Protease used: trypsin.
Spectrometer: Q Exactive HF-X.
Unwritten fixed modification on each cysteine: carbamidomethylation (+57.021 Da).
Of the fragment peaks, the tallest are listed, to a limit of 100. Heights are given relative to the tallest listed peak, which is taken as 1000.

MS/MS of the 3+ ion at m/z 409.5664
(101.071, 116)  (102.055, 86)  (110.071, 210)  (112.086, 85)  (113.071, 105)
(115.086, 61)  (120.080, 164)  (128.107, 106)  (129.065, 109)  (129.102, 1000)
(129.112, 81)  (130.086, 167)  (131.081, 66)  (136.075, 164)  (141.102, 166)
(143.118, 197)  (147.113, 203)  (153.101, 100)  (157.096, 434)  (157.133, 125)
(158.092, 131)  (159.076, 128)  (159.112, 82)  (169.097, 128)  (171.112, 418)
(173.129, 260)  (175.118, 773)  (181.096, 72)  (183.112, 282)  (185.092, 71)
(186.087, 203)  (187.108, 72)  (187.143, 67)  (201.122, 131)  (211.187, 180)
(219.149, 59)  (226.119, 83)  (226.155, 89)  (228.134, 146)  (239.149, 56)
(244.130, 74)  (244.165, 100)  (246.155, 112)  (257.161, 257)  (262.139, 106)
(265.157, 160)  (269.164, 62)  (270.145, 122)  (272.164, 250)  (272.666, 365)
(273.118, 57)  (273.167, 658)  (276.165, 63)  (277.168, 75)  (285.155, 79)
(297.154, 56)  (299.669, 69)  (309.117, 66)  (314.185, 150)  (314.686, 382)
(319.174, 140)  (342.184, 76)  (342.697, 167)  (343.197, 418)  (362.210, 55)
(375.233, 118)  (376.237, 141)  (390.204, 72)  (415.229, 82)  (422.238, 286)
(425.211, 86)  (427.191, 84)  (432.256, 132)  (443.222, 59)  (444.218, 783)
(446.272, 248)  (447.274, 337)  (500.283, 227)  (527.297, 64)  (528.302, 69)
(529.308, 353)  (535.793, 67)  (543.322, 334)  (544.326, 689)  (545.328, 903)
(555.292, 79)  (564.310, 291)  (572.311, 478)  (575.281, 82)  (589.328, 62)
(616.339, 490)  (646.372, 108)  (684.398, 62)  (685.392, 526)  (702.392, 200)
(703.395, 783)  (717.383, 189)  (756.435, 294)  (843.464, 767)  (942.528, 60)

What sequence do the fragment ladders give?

Given a precursor m/z of 409.5664 and a charge of 3+, the neutral mass equals 1225.677 Da.

We read the y series from the C-terminus, starting from water plus a proton (19.018):
y1 175.118: +156.100 = R
y? 444.218: +269.100 = a stretch that the mass alone does not identify
y? 572.311: +128.093 = K
y? 685.392: +113.081 = L/I
y? 756.435: +71.043 = A
y? 843.464: +87.029 = S
y? 942.528: +99.064 = V
Last y ion to whole peptide (MH+): 284.16 = a gap that could be Q + R

b series read N-terminus first; origin at a proton (1.007):
b? 157.096: +156.089 = a gap that could be R, or G + V
b? 228.134: +71.038 = A
b? 285.155: +57.021 = G

So far the sequence reads <156.089>AGVSALK<269.100>R, with masses in place of the unread parts. L is written for L/I.

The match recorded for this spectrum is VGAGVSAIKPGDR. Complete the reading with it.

VG weighs 156.090, for the gap of 156.089.
PGD weighs 269.101, for the gap of 269.100.
Total: 1225.678 Da calculated, 1225.677 Da from the precursor.

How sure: 99%
Fragment assignments: {"a2": 129.102, "y4": 444.218, "y1": 175.118, "y8": 843.464, "y6": 685.392, "y5": 572.311, "b2": 157.096, "y6(2+)": 343.197, "y7": 756.435, "y12(2+)": 564.310, "y8(2+)": 422.238, "a4": 257.161, "y10(2+)": 500.283, "int(GAG)": 186.087, "b3": 228.134, "b10-NH3(2+)": 432.256, "y1-NH3": 158.092, "R-NH3 immonium": 112.086, "y4-NH3": 427.191, "int(GVS-H2O)": 226.119, "R immonium": 129.112, "b4": 285.155, "y5-NH3": 555.292, "int(GVS)": 244.130, "y11(2+)": 535.793, "y11-NH3(2+)": 527.297, "y9": 942.528, "y2-NH3": 273.118}